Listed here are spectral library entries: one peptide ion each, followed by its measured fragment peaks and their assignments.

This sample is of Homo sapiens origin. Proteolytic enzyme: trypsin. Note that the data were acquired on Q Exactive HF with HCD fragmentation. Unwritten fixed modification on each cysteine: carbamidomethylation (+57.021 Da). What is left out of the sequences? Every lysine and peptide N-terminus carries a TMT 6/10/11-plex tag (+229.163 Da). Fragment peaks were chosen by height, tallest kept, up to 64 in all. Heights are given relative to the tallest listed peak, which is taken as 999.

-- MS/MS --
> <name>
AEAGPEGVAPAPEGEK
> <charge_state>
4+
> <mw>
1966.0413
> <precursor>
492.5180
Product m/z | Rel. Int. | Ion
:--- | :--- | :---
110.0716 | 48 | 
116.0709 | 51 | 
136.0757 | 58 | 
141.0658 | 55 | 
141.1022 | 239 | int(AP-CO)
157.0972 | 153 | int(GV)
159.0764 | 70 | int(EG-CO)
169.0972 | 248 | int(AP)
175.1189 | 41 | 
184.0717 | 139 | 
187.0713 | 45 | int(EG)
199.1077 | 304 | int(PE-CO)
212.1029 | 76 | 
227.1025 | 381 | int(PE)
228.1271 | 57 | 
230.1701 | 478 | tag ion
230.1765 | 125 | 
240.1342 | 73 | int(APA)
272.1592 | 41 | 
273.1556 | 105 | 
273.2122 | 79 | a1
284.1240 | 197 | int(GPE)
301.1505 | 101 | 
301.2071 | 121 | b1
328.1841 | 58 | 
376.2756 | 535 | y1
383.7003 | 44 | 
384.2961 | 145 | 
385.7156 | 58 | y5-H2O^2
392.7057 | 99 | 
394.7213 | 142 | y5^2
402.2549 | 86 | a2
412.2105 | 47 | 
421.2161 | 85 | 
430.2499 | 361 | b2
441.3176 | 413 | 
447.3124 | 40 | 
454.2294 | 47 | int(PEGVA)
473.2922 | 79 | a3
487.3077 | 42 | y2-H2O
501.2868 | 319 | b3
505.3182 | 124 | y2
530.3139 | 45 | a4
540.2980 | 122 | b4-H2O
554.4019 | 173 | 
558.3085 | 999 | b4
560.3975 | 46 | 
562.3398 | 686 | y3
587.2661 | 67 | 
673.3716 | 179 | y4-H2O
683.4442 | 160 | 
691.3821 | 342 | y4
716.3082 | 56 | 
784.4038 | 146 | b6
788.4349 | 203 | y5
823.4144 | 69 | b7-H2O
829.3919 | 47 | 
841.4249 | 561 | b7
859.4708 | 44 | y6
912.4988 | 51 | a8
922.4832 | 43 | b8-H2O
940.4933 | 105 | b8
993.5198 | 44 | b9-H2O
1011.5309 | 83 | b9
ID confidence: confident

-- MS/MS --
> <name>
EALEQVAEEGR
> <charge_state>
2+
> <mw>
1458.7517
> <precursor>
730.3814
Product m/z | Rel. Int. | Ion
:--- | :--- | :---
110.0715 | 114 | 
112.0872 | 139 | imm R-NH3
115.0868 | 130 | 
116.0708 | 134 | 
120.0809 | 232 | 
136.0756 | 292 | 
158.0923 | 366 | y1-NH3
173.0920 | 72 | int(AE-CO)
173.1496 | 118 | 
175.1189 | 769 | y1
185.1273 | 114 | int(AL)
186.1530 | 105 | 
201.0868 | 100 | int(AE)
213.0869 | 110 | 
215.1137 | 117 | y2-NH3
230.1702 | 999 | tag ion
230.1764 | 187 | 
232.1403 | 478 | y2
240.0976 | 80 | int(EQ-H2O)
241.0818 | 75 | 
258.1079 | 98 | int(EQ)
276.1664 | 109 | 
301.2434 | 151 | 
329.2381 | 134 | 
331.2165 | 205 | a1
359.2115 | 385 | b1
361.1825 | 246 | y3
376.2755 | 87 | 
402.2541 | 97 | a2
430.2493 | 328 | b2
430.2853 | 70 | 
458.2808 | 382 | 
475.2258 | 266 | 
515.3387 | 80 | a3
518.2925 | 130 | 
543.3340 | 349 | b3
561.2627 | 72 | y5
571.3650 | 210 | 
588.2842 | 119 | 
647.3021 | 120 | 
672.3767 | 462 | b4
684.4483 | 135 | 
689.4023 | 106 | 
701.3667 | 175 | 
748.3497 | 125 | 
771.3621 | 70 | y7-NH3
772.4403 | 77 | a5
775.3348 | 70 | 
776.3444 | 458 | 
788.3890 | 168 | y7
800.4349 | 588 | b5
895.4169 | 100 | 
899.5038 | 173 | b6
917.4316 | 101 | y8
923.4132 | 223 | 
970.5410 | 122 | b7
991.3998 | 124 | 
1030.5150 | 125 | y9
1101.5535 | 261 | y10
1230.5990 | 108 | 
1287.6202 | 84 | 
1301.6382 | 238 | 
1304.6509 | 107 | 
1305.6404 | 756 | 
ID confidence: confident

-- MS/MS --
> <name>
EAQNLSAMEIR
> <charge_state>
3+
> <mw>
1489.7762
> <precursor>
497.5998
Product m/z | Rel. Int. | Ion
:--- | :--- | :---
110.0716 | 143 | 
115.0868 | 62 | 
116.0709 | 95 | 
120.0810 | 99 | 
124.3427 | 80 | 
136.0757 | 326 | 
156.1131 | 106 | 
158.0924 | 246 | y1-NH3
159.0765 | 121 | int(SA)
175.0900 | 99 | int(AM-CO)
175.1190 | 762 | y1
176.1660 | 114 | 
183.1128 | 101 | int(LS-H2O)
201.1234 | 98 | int(LS)
203.0849 | 70 | int(AM)
215.1391 | 97 | 
226.0822 | 142 | 
230.1702 | 359 | tag ion
230.1766 | 668 | 
245.0955 | 60 | 
261.0904 | 182 | int(ME)
271.1763 | 204 | y2-NH3
288.2029 | 736 | y2
290.1170 | 68 | int(SAM)
294.1449 | 93 | 
331.2175 | 200 | a1
332.1273 | 78 | int(AME)
339.2482 | 283 | 
345.2245 | 144 | 
359.2124 | 750 | b1
376.2392 | 112 | 
376.2756 | 140 | 
384.2962 | 999 | 
394.2810 | 94 | 
402.2552 | 152 | a2
412.2387 | 139 | b2-H2O
416.2407 | 238 | 
419.1593 | 86 | int(SAME)
430.2498 | 791 | b2
447.2763 | 461 | 
459.2757 | 94 | 
460.2513 | 120 | 
471.3288 | 224 | 
487.2713 | 430 | 
489.3597 | 108 | 
529.3252 | 149 | 
530.3130 | 171 | a3
548.2863 | 261 | y4
558.3085 | 944 | b3
564.3503 | 135 | 
575.2787 | 136 | 
600.3602 | 161 | 
618.4022 | 65 | 
619.3231 | 366 | y5
627.3293 | 121 | 
634.3915 | 63 | 
644.3567 | 251 | a4
655.3243 | 62 | b4-NH3
672.3514 | 924 | b4
706.3548 | 710 | y6
729.4045 | 114 | 
802.4142 | 89 | y7-NH3
819.4373 | 60 | y7
850.4789 | 88 | 
ID confidence: confident